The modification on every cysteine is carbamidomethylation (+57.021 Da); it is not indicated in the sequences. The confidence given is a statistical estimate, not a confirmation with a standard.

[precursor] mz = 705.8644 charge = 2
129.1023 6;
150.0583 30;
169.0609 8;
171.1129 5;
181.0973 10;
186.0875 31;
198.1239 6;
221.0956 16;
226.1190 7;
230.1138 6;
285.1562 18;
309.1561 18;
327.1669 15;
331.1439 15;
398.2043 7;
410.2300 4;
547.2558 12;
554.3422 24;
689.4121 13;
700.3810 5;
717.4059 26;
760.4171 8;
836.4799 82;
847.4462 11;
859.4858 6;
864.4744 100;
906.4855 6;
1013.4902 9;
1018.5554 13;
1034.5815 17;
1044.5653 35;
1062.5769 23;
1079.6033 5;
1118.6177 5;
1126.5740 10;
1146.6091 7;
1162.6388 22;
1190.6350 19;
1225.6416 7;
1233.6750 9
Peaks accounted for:
  150.06 y1
  221.10 y2
  547.26 y5
  1013.49 y8
  1126.57 y9
  1225.64 y10
  186.09 b2
  285.16 b3
  554.34 b5
  717.41 b6
  864.47 b7
  1062.58 b9
  1190.64 b10
  331.14 y3-H2O
  169.06 b2-NH3
  700.38 b6-NH3
  847.45 b7-NH3
  1044.57 b9-H2O
  689.41 a6
  836.48 a7
  1034.58 a9
  1162.64 a10
  230.11 TQ internal
  309.16 PTQ-H2O internal
  327.17 PTQ internal
  398.20 PTQA internal
Peptide call: ANVIRYFPTQAM (99%)
Mods: none
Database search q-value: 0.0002
Neutral mass: 1409.714 Da
Residues the ladder does not order: A1-N2, P8-T9

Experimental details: organism=Caenorhabditis elegans. Conditions of this sample: strain: syp-4::ha(ie29); gfp::cosa-1(meIs8); genotype: HA-tagged SYP-4, GFP-tagged COSA-1; material: meiotic nuclei from germline; time: young adult (48 hours after L1); medium: peptone-enriched nematode growth medium with E. coli OP50; treatment: bait: anti-HA antibody (SYP-4::HA); extract: anti-HA immunoprecipitation, in-gel digestion. Digestion enzyme: chymotrypsin.